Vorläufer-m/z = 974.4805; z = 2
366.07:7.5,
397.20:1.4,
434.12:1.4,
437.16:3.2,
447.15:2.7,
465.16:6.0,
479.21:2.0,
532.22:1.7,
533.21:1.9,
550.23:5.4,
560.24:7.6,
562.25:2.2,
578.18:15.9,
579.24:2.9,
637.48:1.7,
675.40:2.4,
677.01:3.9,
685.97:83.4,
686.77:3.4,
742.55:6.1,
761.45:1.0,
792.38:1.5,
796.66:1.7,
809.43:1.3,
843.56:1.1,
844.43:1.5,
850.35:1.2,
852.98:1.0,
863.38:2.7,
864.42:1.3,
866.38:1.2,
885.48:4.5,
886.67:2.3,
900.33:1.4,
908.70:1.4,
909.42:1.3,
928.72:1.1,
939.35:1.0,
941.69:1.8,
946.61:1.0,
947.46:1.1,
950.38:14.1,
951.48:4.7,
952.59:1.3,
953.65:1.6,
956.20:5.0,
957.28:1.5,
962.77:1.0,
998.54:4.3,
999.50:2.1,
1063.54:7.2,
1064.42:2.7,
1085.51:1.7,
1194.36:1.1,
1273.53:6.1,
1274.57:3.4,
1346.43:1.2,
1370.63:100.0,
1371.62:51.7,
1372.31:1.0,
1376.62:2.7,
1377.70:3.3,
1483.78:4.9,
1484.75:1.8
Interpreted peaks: 562.25: y6, 863.38: y9, 950.38: y10, 1063.54: y11, 1273.53: y13, 1370.63: y14, 685.97: y14(2+), 1483.78: y15, 742.55: y15(2+), 366.07: b3, 465.16: b4, 578.18: b5, 675.40: b6, 885.48: b8, 998.54: b9, 447.15: b4-H2O, 560.24: b5-H2O, 437.16: a4, 550.23: a5, 579.24: b5 isotope, 864.42: y9 isotope, 886.67: b8 isotope, 951.48: y10 isotope, 999.50: b9 isotope, 1064.42: y11 isotope, 1274.57: y13 isotope, 1371.62: y14 isotope, 1484.75: y15 isotope
Match: SYDVLPPLLSADDEGSAAK
Confidence: confident
Mods: none | Chemical formula: C85H134N20O32 | Calculated monoisotopic mass: 1946.9473 Da | Error: -0.4 ppm | Observed mass: 1946.946 Da | Stretches of unproven order: S1-D3, P7-L8, A11-D13, E14-K19

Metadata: The protein sample was treated with trypsin for digestion. Instrument: LTQ Orbitrap Velos; fragmentation: CID. Expect fragment mass errors of up to 0.5 m/z.